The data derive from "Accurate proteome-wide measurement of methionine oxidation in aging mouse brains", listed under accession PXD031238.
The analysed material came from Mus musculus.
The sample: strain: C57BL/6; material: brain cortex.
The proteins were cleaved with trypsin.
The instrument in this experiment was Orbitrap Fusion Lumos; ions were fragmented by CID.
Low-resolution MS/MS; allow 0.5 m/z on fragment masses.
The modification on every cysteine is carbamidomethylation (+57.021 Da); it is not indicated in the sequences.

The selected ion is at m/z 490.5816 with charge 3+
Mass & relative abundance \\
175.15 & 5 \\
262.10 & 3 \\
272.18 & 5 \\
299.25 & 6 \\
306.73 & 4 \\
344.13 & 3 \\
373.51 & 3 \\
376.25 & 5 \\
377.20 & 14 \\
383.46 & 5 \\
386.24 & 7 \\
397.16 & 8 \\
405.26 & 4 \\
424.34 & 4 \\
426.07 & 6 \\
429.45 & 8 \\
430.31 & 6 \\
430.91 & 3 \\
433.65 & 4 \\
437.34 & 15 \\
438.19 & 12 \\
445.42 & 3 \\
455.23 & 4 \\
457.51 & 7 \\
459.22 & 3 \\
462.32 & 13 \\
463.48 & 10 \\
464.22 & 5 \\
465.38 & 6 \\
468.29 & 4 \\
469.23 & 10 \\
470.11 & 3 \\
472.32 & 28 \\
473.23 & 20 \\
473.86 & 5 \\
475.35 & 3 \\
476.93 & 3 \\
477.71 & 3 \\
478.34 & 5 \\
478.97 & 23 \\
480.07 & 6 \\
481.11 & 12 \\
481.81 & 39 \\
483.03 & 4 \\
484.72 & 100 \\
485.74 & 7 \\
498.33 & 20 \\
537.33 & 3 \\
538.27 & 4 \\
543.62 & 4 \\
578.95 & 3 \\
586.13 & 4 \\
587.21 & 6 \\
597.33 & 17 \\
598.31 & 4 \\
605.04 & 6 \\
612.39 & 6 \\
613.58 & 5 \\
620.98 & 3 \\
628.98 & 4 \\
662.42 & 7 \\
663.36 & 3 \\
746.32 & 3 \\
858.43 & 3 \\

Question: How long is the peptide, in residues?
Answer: 13 amino acid residues.

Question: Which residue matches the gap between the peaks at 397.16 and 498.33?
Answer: Observed difference: 101.17. Matching residue: threonine (T). Residue mass: 101.05.

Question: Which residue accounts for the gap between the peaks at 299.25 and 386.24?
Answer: Observed difference: 86.99. Matching residue: serine (S). Residue mass: 87.03.

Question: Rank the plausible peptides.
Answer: KAVSPENM[Oxidation]VTYSK
Posterior probability: 99%

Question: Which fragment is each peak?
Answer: {"299.25": "b3", "306.73": "b6^2+", "386.24": "b4", "397.16": "y3", "437.34": "b8^2+", "484.72": "precursor-18^3+", "498.33": "y4", "537.33": "b10^2+", "597.33": "y5", "598.31": "y5 iso1", "612.39": "b6", "858.43": "y7"}

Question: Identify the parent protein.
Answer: OX-2 membrane glycoprotein (Cd200, O54901), residues 68 to 80.

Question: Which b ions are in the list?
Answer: b3, b4, b6, b8 and b10.

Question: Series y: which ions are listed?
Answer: y3, y4, y5 and y7.